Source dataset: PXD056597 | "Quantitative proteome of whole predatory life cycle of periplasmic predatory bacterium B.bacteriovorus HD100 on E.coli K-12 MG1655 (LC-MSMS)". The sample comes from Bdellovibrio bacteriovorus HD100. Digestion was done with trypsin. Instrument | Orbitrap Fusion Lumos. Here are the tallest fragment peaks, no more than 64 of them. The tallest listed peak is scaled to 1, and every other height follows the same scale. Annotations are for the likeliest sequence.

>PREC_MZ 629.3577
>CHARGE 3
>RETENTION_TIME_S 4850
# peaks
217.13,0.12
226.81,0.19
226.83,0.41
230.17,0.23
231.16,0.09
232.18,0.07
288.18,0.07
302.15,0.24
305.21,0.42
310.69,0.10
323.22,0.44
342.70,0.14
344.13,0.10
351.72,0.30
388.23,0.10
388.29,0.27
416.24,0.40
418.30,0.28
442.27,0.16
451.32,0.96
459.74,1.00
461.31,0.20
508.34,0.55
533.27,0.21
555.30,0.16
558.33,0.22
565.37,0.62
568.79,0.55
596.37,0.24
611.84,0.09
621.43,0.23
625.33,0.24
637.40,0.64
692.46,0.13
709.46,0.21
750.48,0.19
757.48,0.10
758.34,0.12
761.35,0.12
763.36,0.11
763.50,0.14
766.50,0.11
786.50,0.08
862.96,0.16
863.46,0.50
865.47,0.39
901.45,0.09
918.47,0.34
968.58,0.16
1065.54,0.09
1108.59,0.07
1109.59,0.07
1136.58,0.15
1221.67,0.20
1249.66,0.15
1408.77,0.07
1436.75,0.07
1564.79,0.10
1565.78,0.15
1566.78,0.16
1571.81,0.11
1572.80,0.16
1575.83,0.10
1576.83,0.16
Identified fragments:
mz,ion
451.32,y1
637.40,y2
750.48,y3
968.58,y5
231.16,b1++
288.18,b2++
918.47,b5
459.74,b5++
1065.54,b6
533.27,b6++
1136.58,b7
568.79,b7++
1249.66,b8
625.33,b8++
310.69,y2-NH3++
558.33,b2-NH3
901.45,b5-NH3
1108.59,a7
1221.67,a8
344.13,internal PMD
305.21,cleaved tag
1109.59,a7 13C
Suggested sequence: (tmtpro)-RNPMDFALWK(tmtpro), confident, 99%
PTMs: a TMTpro tag on the N-terminus and a TMTpro tag on K10 | Molecular formula: C75[13C]14H138N18[15N]4O20S | Monoisotopic mass: 1885.0530 Da | Backbone bonds with an ion: 7 of 9 | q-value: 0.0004 | Measured neutral mass: 1885.051 Da | Residues whose order the peaks leave open: P3-D5